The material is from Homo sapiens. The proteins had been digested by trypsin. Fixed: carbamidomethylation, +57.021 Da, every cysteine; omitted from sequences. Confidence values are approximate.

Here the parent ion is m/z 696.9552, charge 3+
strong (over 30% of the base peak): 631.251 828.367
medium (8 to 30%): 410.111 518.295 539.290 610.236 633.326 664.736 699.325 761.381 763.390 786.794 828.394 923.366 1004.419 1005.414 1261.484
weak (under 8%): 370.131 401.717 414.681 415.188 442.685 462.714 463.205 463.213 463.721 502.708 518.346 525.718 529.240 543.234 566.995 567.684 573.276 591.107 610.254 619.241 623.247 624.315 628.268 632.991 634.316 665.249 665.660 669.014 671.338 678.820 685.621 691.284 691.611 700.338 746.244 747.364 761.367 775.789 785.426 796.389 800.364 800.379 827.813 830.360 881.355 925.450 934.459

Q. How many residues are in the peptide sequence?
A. Length: 16 residues.

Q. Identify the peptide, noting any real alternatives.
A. DGRPLCEPCY(ph)QDTLER, firm

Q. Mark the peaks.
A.
414.681  b7(2+)
463.213  b8(2+)
502.708  y7(2+)
518.295  y4
539.290  b5
543.234  b9(2+)
631.251  y9(2+)
633.326  y5
664.736  b10(2+)
691.284  precursor-NH3(3+)
699.325  b6
761.381  y6
775.789  y11(2+)
827.813  b13-H2O(2+)
828.367  b7
1004.419  y7
1005.414  y7 13C
1261.484  y9

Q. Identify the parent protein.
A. Filamin-binding LIM protein 1 (FBLIM1, Q8WUP2), residues 227 to 242.